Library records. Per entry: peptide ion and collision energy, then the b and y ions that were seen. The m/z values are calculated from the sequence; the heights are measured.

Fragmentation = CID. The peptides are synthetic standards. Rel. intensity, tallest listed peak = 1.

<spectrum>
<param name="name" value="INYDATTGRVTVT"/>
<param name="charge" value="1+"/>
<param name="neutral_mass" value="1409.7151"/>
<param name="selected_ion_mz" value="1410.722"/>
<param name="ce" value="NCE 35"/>
<x>632.373 733.420 834.468 905.505 992.480 1020.532 1091.548 1183.595 1192.596 1291.664</x>
<y>0.020 0.030 0.020 1.000 0.100 0.040 0.020 0.040 0.080 0.310</y>
<ion>"y6" "y7" "y8" "y9" "b9" "y10" "b10" "y11" "b11" "b12"</ion>
</spectrum>

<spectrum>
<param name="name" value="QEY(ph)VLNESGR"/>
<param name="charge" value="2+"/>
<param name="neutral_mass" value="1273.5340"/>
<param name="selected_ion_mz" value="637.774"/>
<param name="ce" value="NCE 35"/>
<x>232.140 258.108 281.633 319.172 387.709 448.215 501.138 509.224 562.258 573.745 600.207 675.342 713.291 774.410 827.333 956.376 1017.440 1043.408 1100.430 1146.483</x>
<y>0.070 0.110 0.010 0.480 0.020 0.530 0.110 0.140 1.000 0.300 0.180 0.710 0.090 0.260 0.060 0.110 0.230 0.030 0.080 0.060</y>
<ion>"y2" "b2" "y5^2+" "y3" "y7^2+" "y4" "b3" "y8^2+" "y5" "y9^2+" "b4" "y6" "b5" "y7" "b6" "b7" "y8" "b8" "b9" "y9"</ion>
</spectrum>

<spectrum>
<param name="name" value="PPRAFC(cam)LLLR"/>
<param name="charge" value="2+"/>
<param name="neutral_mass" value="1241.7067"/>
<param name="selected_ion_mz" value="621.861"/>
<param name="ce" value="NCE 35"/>
<x>175.119 195.113 285.163 288.203 351.214 365.179 401.287 422.251 478.263 514.371 524.808 534.805 569.319 573.334 674.402 729.350 821.470 842.434 892.507 955.518 1048.608 1068.602</x>
<y>0.050 0.020 0.010 0.040 0.100 0.060 0.050 0.150 0.190 0.060 1.000 0.050 0.060 0.480 0.060 0.020 0.150 0.170 0.650 0.360 0.020 0.520</y>
<ion>"y1" "b2" "b5^2+" "y2" "b3" "b6^2+" "y3" "b4" "b8^2+" "y4" "y8^2+" "b9^2+" "b5" "y9^2+" "y5" "b6" "y6" "b7" "y7" "b8" "y8" "b9"</ion>
</spectrum>

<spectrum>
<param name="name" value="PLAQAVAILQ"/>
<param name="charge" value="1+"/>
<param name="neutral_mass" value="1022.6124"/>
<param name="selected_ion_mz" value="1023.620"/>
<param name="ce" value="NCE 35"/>
<x>410.240 481.277 580.345 614.387 651.382 742.446 764.466 877.551</x>
<y>0.140 0.110 0.250 0.010 0.430 0.010 1.000 0.860</y>
<ion>"b4" "b5" "b6" "y6" "b7" "y7" "b8" "b9"</ion>
</spectrum>

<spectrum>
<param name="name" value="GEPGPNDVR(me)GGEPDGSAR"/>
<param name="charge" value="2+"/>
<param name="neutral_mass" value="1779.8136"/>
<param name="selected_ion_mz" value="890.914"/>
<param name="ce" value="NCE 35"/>
<x>390.210 505.237 557.784 602.289 667.268 720.845 731.332 749.356 768.340 788.353 797.882 845.375 862.403 936.453 993.475 1114.560 1179.539 1391.619 1606.709</x>
<y>0.320 0.020 0.340 0.140 0.030 0.030 0.010 0.010 0.020 0.080 1.000 0.190 0.030 0.020 0.040 0.080 0.120 0.300 0.010</y>
<ion>"y4" "y5" "y11^2+" "y6" "b7" "y14^2+" "y7" "y15^2+" "b16^2+" "y8" "y16^2+" "y9" "y17^2+" "b9" "b10" "y11" "b12" "b14" "b17"</ion>
</spectrum>

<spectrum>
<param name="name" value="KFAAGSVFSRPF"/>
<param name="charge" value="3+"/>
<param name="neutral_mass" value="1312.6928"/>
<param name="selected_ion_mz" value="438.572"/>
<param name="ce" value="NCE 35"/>
<x>166.086 253.640 263.139 281.653 327.174 331.187 347.208 376.708 404.721 418.245 419.240 420.224 448.237 475.266 506.272 519.772 526.288 562.298 574.814 593.306 653.341 661.367</x>
<y>0.040 0.020 0.100 0.030 1.000 0.290 0.010 0.100 0.380 0.040 0.140 0.100 0.040 0.020 0.440 0.010 0.220 0.240 0.040 0.020 0.790 0.500</y>
<ion>"y1" "y4^2+" "y2" "b6^2+" "y5^2+" "b7^2+" "b3" "y6^2+" "b8^2+" "b4" "y3" "y7^2+" "b9^2+" "b5" "y4" "y10^2+" "b10^2+" "b6" "b11^2+" "y11^2+" "y5" "b7"</ion>
</spectrum>

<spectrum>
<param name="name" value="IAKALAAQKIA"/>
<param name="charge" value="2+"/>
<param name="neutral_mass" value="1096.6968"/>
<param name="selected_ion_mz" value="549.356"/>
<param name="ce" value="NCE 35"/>
<x>185.128 203.139 313.223 331.234 384.261 448.290 457.295 459.293 492.814 497.345 504.832 530.330 568.382 601.367 639.419 714.451 767.477 785.488 895.572 913.583</x>
<y>0.020 0.020 0.030 0.030 0.070 0.160 0.150 0.040 0.140 0.110 1.000 0.070 0.070 0.100 0.060 0.070 0.120 0.090 0.140 0.020</y>
<ion>"b2" "y2" "b3" "y3" "b4" "b9^2+" "y9^2+" "y4" "y10^2+" "b5" "b10^2+" "y5" "b6" "y6" "b7" "y7" "b8" "y8" "b9" "y9"</ion>
</spectrum>

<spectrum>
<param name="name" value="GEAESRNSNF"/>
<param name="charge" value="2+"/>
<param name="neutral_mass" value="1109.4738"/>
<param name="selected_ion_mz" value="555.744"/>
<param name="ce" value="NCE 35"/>
<x>166.086 187.071 258.108 280.129 367.161 387.151 427.194 462.712 473.205 474.183 481.204 630.284 637.305 724.337 744.327 831.359 853.380 924.417 945.402</x>
<y>0.182 0.273 0.227 0.318 0.091 0.318 0.091 0.955 1.000 0.682 0.136 0.273 0.227 0.773 0.227 0.591 0.364 0.409 0.318</y>
<ion>"y1" "b2" "b3" "y2" "y3" "b4" "y7^2+" "y8^2+" "b9^2+" "b5" "y4" "b6" "y5" "y6" "b7" "b8" "y7" "y8" "b9"</ion>
</spectrum>

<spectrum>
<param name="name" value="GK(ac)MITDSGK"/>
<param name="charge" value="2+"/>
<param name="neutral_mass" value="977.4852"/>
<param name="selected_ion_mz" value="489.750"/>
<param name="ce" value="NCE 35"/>
<x>204.134 228.134 291.166 359.175 406.193 416.697 461.239 472.259 507.241 573.307 620.325 688.333 751.365 775.365 832.387</x>
<y>0.010 0.500 0.090 0.340 0.100 0.020 0.130 0.280 0.340 0.060 0.470 0.050 1.000 0.030 0.030</y>
<ion>"y2" "b2" "y3" "b3" "y4" "b8^2+" "y8^2+" "b4" "y5" "b5" "y6" "b6" "y7" "b7" "b8"</ion>
</spectrum>

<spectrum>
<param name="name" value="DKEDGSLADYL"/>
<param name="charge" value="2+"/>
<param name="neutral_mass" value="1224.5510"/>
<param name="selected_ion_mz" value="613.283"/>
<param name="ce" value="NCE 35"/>
<x>244.129 295.165 316.630 373.172 408.690 410.192 466.204 481.229 488.199 545.220 547.735 555.769 594.313 632.252 681.345 738.367 745.336 816.373 853.394 931.400 982.436 1094.464</x>
<y>0.050 0.360 0.060 0.090 0.020 0.210 0.150 0.210 0.200 0.120 0.870 0.150 0.420 0.260 0.080 0.140 0.560 0.920 0.090 1.000 0.170 0.710</y>
<ion>"b2" "y2" "b6^2+" "b3" "b8^2+" "y3" "b9^2+" "y4" "b4" "b5" "b10^2+" "y10^2+" "y5" "b6" "y6" "y7" "b7" "b8" "y8" "b9" "y9" "b10"</ion>
</spectrum>

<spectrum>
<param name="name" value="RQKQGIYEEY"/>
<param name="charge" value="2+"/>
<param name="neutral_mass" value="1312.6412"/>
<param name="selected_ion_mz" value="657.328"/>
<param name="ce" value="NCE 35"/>
<x>285.167 299.675 311.124 413.262 437.748 440.166 502.270 541.320 566.791 598.342 603.230 711.426 773.335 874.489 901.394 1003.532 1029.489 1132.575 1157.547</x>
<y>0.130 0.040 0.090 0.210 0.060 0.040 0.340 0.280 1.000 0.100 0.140 0.880 0.020 0.590 0.050 0.400 0.050 0.040 0.020</y>
<ion>"b2" "b5^2+" "y2" "b3" "b7^2+" "y3" "b8^2+" "b4" "b9^2+" "b5" "y4" "b6" "y6" "b7" "y7" "b8" "y8" "b9" "y9"</ion>
</spectrum>

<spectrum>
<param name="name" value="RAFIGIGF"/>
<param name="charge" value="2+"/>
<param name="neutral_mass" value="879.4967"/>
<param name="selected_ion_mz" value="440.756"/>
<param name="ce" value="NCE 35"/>
<x>166.086 223.108 329.705 336.192 358.216 375.214 393.213 488.298 506.297 545.319 658.404 715.425</x>
<y>0.250 0.660 0.020 0.040 0.100 0.050 0.090 0.130 0.050 0.060 1.000 0.410</y>
<ion>"y1" "y2" "b6^2+" "y3" "b7^2+" "b3" "y4" "b4" "y5" "b5" "b6" "b7"</ion>
</spectrum>

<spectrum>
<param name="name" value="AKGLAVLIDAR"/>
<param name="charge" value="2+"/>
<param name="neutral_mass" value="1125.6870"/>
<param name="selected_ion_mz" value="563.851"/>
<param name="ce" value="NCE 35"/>
<x>175.119 200.139 246.156 257.161 327.221 361.183 370.245 441.282 474.267 528.332 540.350 587.351 653.434 686.420 757.457 766.519 870.541 881.545 927.562 952.583</x>
<y>0.020 0.110 0.820 0.010 0.140 0.090 0.110 0.130 0.170 0.070 0.270 0.430 0.160 0.430 0.600 0.110 0.100 1.000 0.830 0.020</y>
<ion>"y1" "b2" "y2" "b3" "b7^2+" "y3" "b4" "b5" "y4" "y10^2+" "b6" "y5" "b7" "y6" "y7" "b8" "y8" "b9" "y9" "b10"</ion>
</spectrum>

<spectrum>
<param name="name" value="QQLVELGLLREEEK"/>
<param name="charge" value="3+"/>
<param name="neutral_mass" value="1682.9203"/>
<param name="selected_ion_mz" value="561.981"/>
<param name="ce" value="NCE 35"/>
<x>276.155 487.269 543.811 608.333 657.867 704.893 714.409</x>
<y>0.067 0.111 0.200 1.000 0.489 0.044 0.467</y>
<ion>"y2" "y8^2+" "y9^2+" "y10^2+" "y11^2+" "b12^2+" "y12^2+"</ion>
</spectrum>